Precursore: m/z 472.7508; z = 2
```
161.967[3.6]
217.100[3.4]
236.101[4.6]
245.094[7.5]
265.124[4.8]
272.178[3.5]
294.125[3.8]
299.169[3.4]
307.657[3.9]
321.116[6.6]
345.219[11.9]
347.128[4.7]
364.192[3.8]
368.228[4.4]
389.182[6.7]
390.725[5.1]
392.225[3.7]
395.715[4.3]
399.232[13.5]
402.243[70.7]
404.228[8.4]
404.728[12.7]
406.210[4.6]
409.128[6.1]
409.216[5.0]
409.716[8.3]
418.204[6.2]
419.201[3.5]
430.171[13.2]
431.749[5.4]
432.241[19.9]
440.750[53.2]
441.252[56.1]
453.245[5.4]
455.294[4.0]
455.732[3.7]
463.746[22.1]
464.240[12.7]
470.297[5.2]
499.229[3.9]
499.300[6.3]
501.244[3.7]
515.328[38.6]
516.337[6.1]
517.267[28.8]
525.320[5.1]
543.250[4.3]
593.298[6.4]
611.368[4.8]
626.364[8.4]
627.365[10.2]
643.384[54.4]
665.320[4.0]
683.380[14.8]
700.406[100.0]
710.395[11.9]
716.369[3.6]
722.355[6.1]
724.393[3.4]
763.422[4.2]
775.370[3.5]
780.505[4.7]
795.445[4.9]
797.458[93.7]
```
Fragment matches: 217.100 = a_2, 245.094 = b_2, 299.169 = int GQI, 345.219 = y_3, 390.725 = y_8-NH3 2+, 399.232 = y_8 2+, 402.243 = y_4, 430.171 = b_4, 440.750 = precursor-CH4SO 2+, 441.252 = precursor-CH4SO 2+ 13C, 453.245 = int PGQIG, 463.746 = precursor-H2O 2+, 464.240 = precursor-NH3 2+, 515.328 = y_5, 543.250 = b_5, 593.298 = b_7-CH4SO, 626.364 = y_6-NH3, 643.384 = y_6, 683.380 = y_7-NH3, 700.406 = y_7, 797.458 = y_8
Potential peptides:
1) M(ox)PGQIGGLR (prob. 99%)
PTMs: oxidation on M1
Elemental formula: C39H69N13O12S
Theoretical neutral mass: 943.4909 Da
Backbone bonds with an ion: 6 of 8
Organism: Mycobacterium phage
Precursor neutral mass: 943.487 Da
Order not fixed by the main ion series: G7-R9

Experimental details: Source species: Mycobacterium phage Bxb1. Sample conditions: material: purified phage particles; extract: SDS lysate, S-trap tryptic digest. Cleaved with trypsin. Instrument | timsTOF Pro 2.